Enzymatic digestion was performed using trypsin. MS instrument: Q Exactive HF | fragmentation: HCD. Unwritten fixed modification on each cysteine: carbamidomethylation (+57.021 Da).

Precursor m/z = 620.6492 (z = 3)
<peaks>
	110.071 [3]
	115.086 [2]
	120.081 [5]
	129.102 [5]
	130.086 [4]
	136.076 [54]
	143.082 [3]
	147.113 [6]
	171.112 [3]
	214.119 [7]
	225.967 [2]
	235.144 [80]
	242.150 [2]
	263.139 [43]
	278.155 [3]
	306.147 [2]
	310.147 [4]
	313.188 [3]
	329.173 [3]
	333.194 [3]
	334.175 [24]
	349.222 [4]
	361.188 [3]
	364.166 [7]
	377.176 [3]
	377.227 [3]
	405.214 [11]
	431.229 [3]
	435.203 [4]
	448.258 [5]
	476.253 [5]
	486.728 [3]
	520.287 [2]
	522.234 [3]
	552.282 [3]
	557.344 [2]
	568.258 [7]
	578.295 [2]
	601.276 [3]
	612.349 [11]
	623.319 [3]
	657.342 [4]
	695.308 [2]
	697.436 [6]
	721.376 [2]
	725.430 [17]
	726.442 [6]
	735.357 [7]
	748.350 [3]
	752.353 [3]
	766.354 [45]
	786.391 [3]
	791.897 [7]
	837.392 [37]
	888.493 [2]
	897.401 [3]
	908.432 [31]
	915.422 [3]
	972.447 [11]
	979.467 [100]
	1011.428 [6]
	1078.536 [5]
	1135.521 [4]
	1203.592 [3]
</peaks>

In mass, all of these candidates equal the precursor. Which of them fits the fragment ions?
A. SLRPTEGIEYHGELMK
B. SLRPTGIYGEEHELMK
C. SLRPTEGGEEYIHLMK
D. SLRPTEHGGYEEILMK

The peptide is SLRPTGIYGEEHELMK (B).

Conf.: confident
What each peak is:
m/z 110.071: H immonium
m/z 129.102: y1-H2O
m/z 130.086: y1-NH3
m/z 136.076: Y immonium
m/z 147.113: y1
m/z 278.155: y2
m/z 329.173: y5++
m/z 334.175: internal-GIY
m/z 486.728: y8++
m/z 520.287: y4
m/z 568.258: y9++
m/z 612.349: b6
m/z 657.342: y5
m/z 697.436: a7
m/z 725.430: b7
m/z 735.357: b13++
m/z 752.353: y13++
m/z 786.391: y6
m/z 791.897: b14++
m/z 888.493: b8
m/z 897.401: y7-H2O
m/z 915.422: y7
m/z 972.447: y8
m/z 1135.521: y9
m/z 1203.592: b11